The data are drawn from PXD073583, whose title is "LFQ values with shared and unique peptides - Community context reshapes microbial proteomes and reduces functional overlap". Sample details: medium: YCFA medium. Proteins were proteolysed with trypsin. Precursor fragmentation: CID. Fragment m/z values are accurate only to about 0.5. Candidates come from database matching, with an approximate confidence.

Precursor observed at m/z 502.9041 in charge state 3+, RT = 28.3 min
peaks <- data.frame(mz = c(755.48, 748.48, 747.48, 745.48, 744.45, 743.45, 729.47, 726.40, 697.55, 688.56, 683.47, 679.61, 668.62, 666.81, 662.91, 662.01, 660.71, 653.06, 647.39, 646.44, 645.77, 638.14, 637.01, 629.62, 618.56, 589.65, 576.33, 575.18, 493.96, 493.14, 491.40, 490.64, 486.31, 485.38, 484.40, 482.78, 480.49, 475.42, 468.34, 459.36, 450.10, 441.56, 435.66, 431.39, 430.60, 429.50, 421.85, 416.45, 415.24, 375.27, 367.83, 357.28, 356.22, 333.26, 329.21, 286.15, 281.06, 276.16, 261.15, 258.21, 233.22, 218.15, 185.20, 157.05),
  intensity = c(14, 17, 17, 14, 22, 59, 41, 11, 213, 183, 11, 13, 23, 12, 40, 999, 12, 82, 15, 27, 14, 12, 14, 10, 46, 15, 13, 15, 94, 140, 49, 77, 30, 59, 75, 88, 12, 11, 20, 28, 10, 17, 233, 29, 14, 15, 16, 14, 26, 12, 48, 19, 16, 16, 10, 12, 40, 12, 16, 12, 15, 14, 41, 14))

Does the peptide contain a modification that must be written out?
Modifications to report: none.

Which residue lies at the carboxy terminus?
K = lysine.

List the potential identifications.
- IASGSNGADYHWTK (high)

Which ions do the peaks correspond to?
185.20 (b2) | 367.83 (y5²⁺) | 435.66 (y12-H2O³⁺) | 618.56 (y11²⁺) | 653.06 (y12-H2O²⁺) | 662.01 (y12²⁺) | 688.56 (y13-H2O²⁺) | 697.55 (y13²⁺)

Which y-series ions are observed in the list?
y5, y11, y12 and y13.

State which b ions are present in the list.
b2.